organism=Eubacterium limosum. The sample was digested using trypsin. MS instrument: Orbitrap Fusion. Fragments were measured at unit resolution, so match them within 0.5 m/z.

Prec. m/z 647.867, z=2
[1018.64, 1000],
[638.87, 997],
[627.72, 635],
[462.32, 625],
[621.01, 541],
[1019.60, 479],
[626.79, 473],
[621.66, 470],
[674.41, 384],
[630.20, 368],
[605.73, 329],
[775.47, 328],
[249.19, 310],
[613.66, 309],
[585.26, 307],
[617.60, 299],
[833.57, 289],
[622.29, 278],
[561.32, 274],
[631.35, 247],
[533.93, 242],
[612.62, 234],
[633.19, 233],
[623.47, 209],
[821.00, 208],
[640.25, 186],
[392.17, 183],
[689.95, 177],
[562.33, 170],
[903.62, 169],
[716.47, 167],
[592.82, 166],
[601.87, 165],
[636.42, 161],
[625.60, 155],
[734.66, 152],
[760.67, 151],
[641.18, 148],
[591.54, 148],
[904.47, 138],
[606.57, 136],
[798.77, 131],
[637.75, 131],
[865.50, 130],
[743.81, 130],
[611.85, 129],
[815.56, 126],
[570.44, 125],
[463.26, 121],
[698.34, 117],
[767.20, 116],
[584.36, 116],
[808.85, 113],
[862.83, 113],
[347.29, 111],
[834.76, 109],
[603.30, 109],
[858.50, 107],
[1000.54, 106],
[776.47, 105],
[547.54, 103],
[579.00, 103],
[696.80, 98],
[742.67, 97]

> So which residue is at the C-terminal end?
Lysine, K.

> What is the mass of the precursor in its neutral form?
(m/z − 1.00728) × 2 = 1293.719 Da.

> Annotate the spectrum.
{"y4": 462.32, "y5 +V": 561.32, "y6 +L": 674.41, "y7 +T": 775.47, "y8 +Q": 903.62, "y9 +D": 1018.64, "y10++ +Y": 591.54, "b3 +LYD": 392.17, "b7": 833.57, "y9-H2O": 1000.54, "b5-H2O": 603.30, "a2": 249.19, "p-H2O++": 638.87, "y4 M+1": 463.26, "y7 M+1": 776.47, "b7 M+1": 834.76, "y9 M+1": 1019.60}

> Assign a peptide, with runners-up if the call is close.
LYDQTLVTTLK
Estimated probability: 0.99

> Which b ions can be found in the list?
b3 and b7.

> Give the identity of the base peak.
What appears at m/z 1018.64 is y9, namely the last 9 residues (DQTLVTTLK), charge 1+.

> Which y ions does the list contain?
y4, y5, y6, y7, y8, y9 and y10.